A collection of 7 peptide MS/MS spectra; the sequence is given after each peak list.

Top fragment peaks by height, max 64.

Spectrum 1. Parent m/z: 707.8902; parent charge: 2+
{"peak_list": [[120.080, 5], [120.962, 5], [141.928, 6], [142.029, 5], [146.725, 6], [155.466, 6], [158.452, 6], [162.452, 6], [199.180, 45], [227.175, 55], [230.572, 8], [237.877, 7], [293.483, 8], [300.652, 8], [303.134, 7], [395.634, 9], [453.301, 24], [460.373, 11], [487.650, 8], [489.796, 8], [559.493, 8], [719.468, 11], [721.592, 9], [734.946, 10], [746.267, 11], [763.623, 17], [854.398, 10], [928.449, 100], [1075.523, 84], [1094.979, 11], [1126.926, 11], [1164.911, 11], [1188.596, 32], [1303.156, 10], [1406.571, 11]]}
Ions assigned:
928.449  y8
1075.523  y9 +F
1188.596  y10 +I
227.175  b2 +II
854.398  y7-NH3
199.180  a2
120.080  Imm-F
Peptide: IIIFGGFYDTLR, highly likely
PTMs: none; Matched intensity: 56%; Bond coverage: 3 of 11; Neutral mass: 1413.766 Da

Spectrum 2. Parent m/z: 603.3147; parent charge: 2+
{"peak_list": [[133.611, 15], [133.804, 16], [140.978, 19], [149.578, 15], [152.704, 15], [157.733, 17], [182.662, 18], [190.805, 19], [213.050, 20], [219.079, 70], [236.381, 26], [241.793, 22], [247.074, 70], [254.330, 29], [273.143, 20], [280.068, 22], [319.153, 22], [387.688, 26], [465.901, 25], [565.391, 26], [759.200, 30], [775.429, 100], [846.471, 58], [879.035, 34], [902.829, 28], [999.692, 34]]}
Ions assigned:
775.429  y7
846.471  y8 +A
247.074  b2 +DM
219.079  a2
Peptide: DMIAPVVDAFK, highly likely
PTMs: none; Matched intensity: 37%; Bond coverage: 3 of 10; Neutral mass: 1204.615 Da

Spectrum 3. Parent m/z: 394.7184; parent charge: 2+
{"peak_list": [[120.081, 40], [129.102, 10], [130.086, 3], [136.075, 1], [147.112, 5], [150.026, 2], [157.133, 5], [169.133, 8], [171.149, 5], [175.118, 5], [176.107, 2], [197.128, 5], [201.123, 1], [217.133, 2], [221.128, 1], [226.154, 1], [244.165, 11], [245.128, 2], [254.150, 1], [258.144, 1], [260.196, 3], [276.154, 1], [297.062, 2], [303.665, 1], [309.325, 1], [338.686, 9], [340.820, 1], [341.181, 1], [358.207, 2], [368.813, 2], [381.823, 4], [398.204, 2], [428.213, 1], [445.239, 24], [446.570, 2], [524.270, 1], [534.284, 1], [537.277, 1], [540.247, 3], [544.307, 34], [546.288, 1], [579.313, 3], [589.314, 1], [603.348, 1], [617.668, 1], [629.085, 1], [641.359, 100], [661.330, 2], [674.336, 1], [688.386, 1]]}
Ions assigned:
147.112  y1 +K
244.165  y2 +P
358.207  y3 +N
445.239  y4 +S
544.307  y5 +V
641.359  y6 +P
245.128  b2 +FP
129.102  y1-H2O
130.086  y1-NH3
226.154  y2-H2O
341.181  y3-NH3
428.213  y4-NH3
217.133  a2
169.133  internal PV-CO
197.128  internal PV
398.204  internal PVSN
120.081  Imm-F
Peptide: FPVSNPK, almost certain
PTMs: none; Matched intensity: 78%; Bond coverage: 6 of 6; Neutral mass: 787.422 Da

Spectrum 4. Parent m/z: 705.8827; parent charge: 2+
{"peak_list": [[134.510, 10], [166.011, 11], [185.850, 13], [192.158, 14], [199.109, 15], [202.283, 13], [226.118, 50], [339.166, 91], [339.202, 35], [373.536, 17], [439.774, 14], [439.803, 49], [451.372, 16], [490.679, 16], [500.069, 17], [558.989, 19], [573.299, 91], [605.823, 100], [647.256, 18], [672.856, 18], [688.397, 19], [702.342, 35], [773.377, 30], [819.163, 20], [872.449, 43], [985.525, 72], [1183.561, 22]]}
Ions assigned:
573.299  y5
702.342  y6 +E
773.377  y7 +A
872.449  y8 +V
985.525  y9 +L
605.823  y11++ +PQ
199.109  internal PT
226.118  internal PQ
339.202  internal LPQ
Peptide: SLPQLVAEPTEAR, almost certain
PTMs: none; Matched intensity: 54%; Bond coverage: 6 of 12; Neutral mass: 1409.751 Da

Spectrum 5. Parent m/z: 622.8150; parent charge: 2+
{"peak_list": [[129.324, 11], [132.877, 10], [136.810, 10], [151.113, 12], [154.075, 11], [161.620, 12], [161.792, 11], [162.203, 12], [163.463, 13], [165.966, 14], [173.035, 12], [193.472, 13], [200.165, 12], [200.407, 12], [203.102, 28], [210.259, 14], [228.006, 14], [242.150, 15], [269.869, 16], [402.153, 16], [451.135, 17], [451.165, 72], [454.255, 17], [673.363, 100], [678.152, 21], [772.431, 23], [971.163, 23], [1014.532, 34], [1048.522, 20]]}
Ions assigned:
673.363  y5
772.431  y6 +V
1014.532  y8 +NQ
203.102  a2
Peptide: TENQVQQELR, highly likely
PTMs: none; Matched intensity: 31%; Bond coverage: 3 of 9; Neutral mass: 1243.615 Da

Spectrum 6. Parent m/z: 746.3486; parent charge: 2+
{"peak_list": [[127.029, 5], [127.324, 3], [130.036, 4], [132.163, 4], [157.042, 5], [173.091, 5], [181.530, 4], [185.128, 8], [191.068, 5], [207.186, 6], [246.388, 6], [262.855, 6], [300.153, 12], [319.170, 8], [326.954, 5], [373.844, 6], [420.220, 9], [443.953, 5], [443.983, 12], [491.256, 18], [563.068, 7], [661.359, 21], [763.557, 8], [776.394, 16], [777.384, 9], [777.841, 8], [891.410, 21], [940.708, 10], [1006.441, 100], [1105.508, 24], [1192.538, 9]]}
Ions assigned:
319.170  y3 +SGR
420.220  y4 +T
491.256  y5 +A
661.359  y7 +GL
776.394  y8 +D
891.410  y9 +D
1006.441  y10 +D
1105.508  y11 +V
1192.538  y12 +S
185.128  b2 +LA
300.153  b3 +D
173.091  internal AT
Peptide: LADSVDDDGLATSGR, almost certain
PTMs: none; Matched intensity: 68%; Bond coverage: 10 of 14; Neutral mass: 1490.683 Da

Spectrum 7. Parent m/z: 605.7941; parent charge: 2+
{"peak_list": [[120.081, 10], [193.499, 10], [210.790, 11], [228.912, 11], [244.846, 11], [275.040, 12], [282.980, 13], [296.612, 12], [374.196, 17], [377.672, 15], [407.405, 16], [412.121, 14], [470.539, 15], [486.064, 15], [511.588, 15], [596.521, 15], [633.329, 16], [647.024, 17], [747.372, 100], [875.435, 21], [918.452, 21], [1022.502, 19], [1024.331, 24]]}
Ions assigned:
633.329  y6
747.372  y7 +N
374.196  y7++
875.435  y8 +Q
1022.502  y9 +F
120.081  Imm-F
Peptide: STFQNNTTAAR, highly likely
PTMs: none; Matched intensity: 42%; Bond coverage: 4 of 10; Neutral mass: 1209.574 Da

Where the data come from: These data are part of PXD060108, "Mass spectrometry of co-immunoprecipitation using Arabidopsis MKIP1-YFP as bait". Sample source (organism): Arabidopsis thaliana. The sample was digested using trypsin. The peptides were measured on Q Exactive. Charge deconvolution was applied to those fragments whose charge was readable.